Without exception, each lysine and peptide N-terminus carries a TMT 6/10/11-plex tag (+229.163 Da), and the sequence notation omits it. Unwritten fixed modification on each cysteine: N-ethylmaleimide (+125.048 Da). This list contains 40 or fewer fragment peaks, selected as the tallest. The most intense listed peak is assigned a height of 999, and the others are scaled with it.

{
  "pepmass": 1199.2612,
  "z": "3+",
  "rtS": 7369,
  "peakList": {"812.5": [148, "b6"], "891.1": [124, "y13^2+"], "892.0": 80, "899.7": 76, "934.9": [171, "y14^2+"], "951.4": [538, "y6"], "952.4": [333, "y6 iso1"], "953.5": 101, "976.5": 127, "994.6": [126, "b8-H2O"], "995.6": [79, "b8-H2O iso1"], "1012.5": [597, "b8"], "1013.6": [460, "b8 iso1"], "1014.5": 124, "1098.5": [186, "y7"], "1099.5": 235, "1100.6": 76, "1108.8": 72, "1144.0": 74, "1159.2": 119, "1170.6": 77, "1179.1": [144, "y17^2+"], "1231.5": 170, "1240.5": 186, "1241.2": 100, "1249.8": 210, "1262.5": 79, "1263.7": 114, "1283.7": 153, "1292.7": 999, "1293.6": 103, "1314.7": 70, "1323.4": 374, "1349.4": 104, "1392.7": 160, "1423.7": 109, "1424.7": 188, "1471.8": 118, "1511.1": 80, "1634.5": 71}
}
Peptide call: QGANIVSLPECFNSPYGTTYFPDYAEK at M+1
Conf.: possible
Also possible: QGANIVSLPECFN[+0.9840]SPYGTTYFPDYAEK (unlikely)
The 1 Da shift has two readings: isotope or deamidation.
Neutral mass: 3594.762 Da (M+1 peak)

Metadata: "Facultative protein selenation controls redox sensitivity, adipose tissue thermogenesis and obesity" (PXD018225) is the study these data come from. The sample derives from Mus musculus. Cleaved with trypsin. The instrument was LTQ Orbitrap Velos, and the fragmentation method was CID. The fragment scans are low resolution (about ±0.5 m/z).